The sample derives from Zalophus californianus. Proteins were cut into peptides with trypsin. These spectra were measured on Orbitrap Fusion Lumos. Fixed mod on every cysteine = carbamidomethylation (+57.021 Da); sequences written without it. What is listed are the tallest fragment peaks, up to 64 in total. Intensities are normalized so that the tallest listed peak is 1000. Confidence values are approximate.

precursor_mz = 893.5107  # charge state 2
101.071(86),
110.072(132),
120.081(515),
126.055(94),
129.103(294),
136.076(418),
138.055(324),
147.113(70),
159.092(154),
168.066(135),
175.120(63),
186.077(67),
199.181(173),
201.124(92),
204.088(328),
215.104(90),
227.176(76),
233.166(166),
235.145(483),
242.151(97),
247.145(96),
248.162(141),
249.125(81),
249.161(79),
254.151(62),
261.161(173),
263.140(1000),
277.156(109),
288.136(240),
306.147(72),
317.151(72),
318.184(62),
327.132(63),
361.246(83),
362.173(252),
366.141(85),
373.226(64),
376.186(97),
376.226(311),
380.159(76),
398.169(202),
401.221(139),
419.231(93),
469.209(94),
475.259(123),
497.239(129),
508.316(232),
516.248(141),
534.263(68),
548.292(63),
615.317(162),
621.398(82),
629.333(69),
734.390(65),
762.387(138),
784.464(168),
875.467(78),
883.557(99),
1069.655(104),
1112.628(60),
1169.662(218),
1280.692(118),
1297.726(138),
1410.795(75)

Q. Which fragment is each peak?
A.
147.113	y1
248.162	y2
361.246	y3
508.316	y4
621.398	y5
784.464	y6
1169.662	y10
1297.726	y11
1410.795	y12
263.140	b2
376.226	b3
129.103	y1-H2O
1280.692	y11-NH3
235.145	a2
199.181	LI-CO internal
227.176	LI internal
233.166	IF-CO internal
242.151	IQ internal
249.161	YL-CO internal
261.161	IF internal
277.156	YL internal
101.071	imm Q
120.081	imm F
136.076	imm Y

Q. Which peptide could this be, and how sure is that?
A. VYLIQGTQVYIFLTK
P(correct): 0.99
Competing matches: none close

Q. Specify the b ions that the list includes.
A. b2 and b3.

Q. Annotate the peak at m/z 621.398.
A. The ion y5 accounts for m/z 621.398: the last 5 residues (IFLTK), charge 1+.

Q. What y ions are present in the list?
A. y1, y2, y3, y4, y5, y6, y10, y11 and y12.

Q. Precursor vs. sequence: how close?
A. Computed m/z 893.5111, giving -0.5 ppm error.